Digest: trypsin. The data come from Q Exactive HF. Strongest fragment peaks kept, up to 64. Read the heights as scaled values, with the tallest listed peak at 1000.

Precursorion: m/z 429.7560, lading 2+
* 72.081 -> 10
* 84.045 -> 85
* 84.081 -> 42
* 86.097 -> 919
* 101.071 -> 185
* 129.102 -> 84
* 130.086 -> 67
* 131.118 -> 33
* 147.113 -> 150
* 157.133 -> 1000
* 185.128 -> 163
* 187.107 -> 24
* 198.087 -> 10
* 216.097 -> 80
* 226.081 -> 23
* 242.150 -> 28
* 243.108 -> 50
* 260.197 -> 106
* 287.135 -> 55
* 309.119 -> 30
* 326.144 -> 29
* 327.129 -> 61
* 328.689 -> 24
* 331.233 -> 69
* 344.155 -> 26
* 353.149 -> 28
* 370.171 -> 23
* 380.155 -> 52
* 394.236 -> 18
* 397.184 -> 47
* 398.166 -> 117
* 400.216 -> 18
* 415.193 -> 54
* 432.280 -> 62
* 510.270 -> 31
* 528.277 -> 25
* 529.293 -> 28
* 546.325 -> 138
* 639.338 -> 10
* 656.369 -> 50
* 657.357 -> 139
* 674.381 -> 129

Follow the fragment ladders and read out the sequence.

Precursor: m/z 429.7560; charge: 2+; neutral mass: 857.497 Da.

Beginning at water plus a proton (19.018), read the y ions from the C-terminus:
y1 147.113: +128.095 = K
y2 260.197: +113.084 = L/I
y3 331.233: +71.036 = A
y4 432.280: +101.047 = T
y5 546.325: +114.045 = N
y6 674.381: +128.056 = Q
The gap from the last y ion to the whole peptide (MH+) is 184.12, which corresponds to a gap that may be A + L/I (this step gives no order)

b ladder (N-terminus first), start = proton (1.007):
b2 185.128: +184.121 = a gap that may be A + L/I (this step gives no order)
b? 528.277: +343.149 = a gap (residues unknown)
Delta (MH+ - H2O - last b): 312.22 = maybe R + R

Reading, N- to C-terminus: <gap 184.121>QNTALK (unresolved stretches are given as masses). Leu and Ile weigh the same, so both are written L.

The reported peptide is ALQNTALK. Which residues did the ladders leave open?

AL weighs 184.121, for the gap of 184.121.
Calculated mass 857.497 Da; observed 857.497 Da.

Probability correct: 99%
Interpreted peaks: 84.045 -> Imm-Q-NH3, 84.081 -> Imm-K-NH3, 86.097 -> Imm-L/I, 101.071 -> Imm-Q, 129.102 -> y1-H2O, 130.086 -> y1-NH3, 147.113 -> y1, 157.133 -> a2, 185.128 -> b2, 198.087 -> NT-H2O internal, 216.097 -> NT internal, 242.150 -> LQ internal, 243.108 -> QN internal, 260.197 -> y2, 287.135 -> NTA internal, 326.144 -> QNT-H2O internal, 328.689 -> y6-H2O 2+, 331.233 -> y3, 344.155 -> QNT internal, 394.236 -> y7 2+, 400.216 -> NTAL internal, 415.193 -> QNTA internal, 432.280 -> y4, 510.270 -> b5-H2O, 528.277 -> b5, 529.293 -> y5-NH3, 546.325 -> y5, 656.369 -> y6-H2O, 657.357 -> y6-NH3, 674.381 -> y6